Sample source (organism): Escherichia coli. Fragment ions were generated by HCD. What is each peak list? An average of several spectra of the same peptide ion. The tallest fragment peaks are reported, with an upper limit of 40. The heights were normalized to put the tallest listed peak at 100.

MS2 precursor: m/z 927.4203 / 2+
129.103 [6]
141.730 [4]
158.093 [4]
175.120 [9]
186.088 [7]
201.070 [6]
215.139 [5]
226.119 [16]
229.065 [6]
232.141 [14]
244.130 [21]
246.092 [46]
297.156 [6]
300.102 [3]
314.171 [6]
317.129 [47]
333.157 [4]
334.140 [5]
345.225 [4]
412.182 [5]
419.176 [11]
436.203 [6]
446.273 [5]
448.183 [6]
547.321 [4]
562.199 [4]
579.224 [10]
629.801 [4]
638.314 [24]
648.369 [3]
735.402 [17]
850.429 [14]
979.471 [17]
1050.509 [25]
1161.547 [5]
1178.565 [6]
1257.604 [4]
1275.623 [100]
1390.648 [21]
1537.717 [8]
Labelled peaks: 158.093 y1-NH3 | 175.120 y1 | 186.088 internal-NA | 215.139 internal-TI | 226.119 internal-PQ | 229.065 b2-NH3 | 232.141 y2 | 246.092 b2 | 297.156 internal-PQA | 300.102 b3-NH3 | 317.129 b3 | 333.157 internal-NAF | 334.140 internal-AFD | 345.225 y3 | 412.182 internal-DPQA | 446.273 y4 | 448.183 internal-NAFD | 547.321 y5 | 562.199 b5-NH3 | 579.224 b5 | 629.801 y12-NH3²⁺ | 638.314 y12²⁺ | 648.369 y6 | 735.402 y7 | 850.429 y8 | 979.471 y9 | 1050.509 y10 | 1161.547 y11-NH3 | 1178.565 y11 | 1257.604 y12-H2O | 1275.623 y12 | 1390.648 y13 | 1537.717 y14
Matches: {"MNAFDPQAEDSTTTIGR": "99%"}
Intensity explained: 88%; Bond coverage: 15 of 16; Residues the ladder does not order: M1-N2